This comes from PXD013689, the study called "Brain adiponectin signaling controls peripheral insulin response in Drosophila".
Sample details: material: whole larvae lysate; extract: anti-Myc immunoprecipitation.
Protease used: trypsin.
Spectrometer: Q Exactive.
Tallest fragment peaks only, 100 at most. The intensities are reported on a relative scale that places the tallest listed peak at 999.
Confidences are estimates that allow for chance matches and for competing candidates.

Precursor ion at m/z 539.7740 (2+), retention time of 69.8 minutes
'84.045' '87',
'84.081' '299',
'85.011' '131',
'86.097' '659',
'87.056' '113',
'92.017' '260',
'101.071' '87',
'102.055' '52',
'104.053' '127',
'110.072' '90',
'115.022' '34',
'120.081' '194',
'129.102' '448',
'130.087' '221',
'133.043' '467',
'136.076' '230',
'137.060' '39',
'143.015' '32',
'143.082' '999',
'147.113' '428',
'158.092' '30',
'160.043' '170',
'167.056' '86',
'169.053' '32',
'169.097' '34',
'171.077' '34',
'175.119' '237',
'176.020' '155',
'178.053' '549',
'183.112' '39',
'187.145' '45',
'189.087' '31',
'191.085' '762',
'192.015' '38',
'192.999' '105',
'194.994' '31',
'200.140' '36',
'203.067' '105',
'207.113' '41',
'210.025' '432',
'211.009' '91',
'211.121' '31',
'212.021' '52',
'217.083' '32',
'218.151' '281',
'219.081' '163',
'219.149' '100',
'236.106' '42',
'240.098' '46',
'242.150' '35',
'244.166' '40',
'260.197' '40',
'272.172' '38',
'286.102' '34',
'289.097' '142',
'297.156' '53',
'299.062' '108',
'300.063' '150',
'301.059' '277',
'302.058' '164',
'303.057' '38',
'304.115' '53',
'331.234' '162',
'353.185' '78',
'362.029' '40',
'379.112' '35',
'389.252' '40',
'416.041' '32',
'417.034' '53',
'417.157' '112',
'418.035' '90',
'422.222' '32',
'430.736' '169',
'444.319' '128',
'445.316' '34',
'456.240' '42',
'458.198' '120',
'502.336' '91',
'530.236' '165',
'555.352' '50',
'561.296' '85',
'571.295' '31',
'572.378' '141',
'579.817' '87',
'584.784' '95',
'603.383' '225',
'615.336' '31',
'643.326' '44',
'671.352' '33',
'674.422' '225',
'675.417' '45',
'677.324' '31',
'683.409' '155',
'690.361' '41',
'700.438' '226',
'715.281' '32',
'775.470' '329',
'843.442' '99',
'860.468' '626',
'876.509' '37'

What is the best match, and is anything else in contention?
SMC(cam)QQLLAK [99%]

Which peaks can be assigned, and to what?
{"y1+": 147.11, "y2+": 218.15, "y3+": 331.23, "y4+": 444.32, "y5+": 572.38, "y6+": 700.44, "y7+": 860.47, "y7++": 430.74, "b2+": 219.08, "b3+": 379.11, "y1-H2O+": 129.10, "y1-NH3+": 130.09, "y2-H2O+": 200.14, "y5-NH3+": 555.35, "y6-NH3+": 683.41, "y7-NH3+": 843.44, "y7-NH3++": 422.22, "a2+": 191.09, "internal C(cam)QQ": 417.16, "internal C(cam)QQL": 530.24, "imm Q-NH3": 84.05, "imm K-NH3": 84.08, "imm L/I": 86.10, "imm Q": 101.07, "imm M": 104.05, "imm C(cam)": 133.04}

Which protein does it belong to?
G protein-coupled receptor kinase 2 (Gprk2, P32866), residues 542 to 550.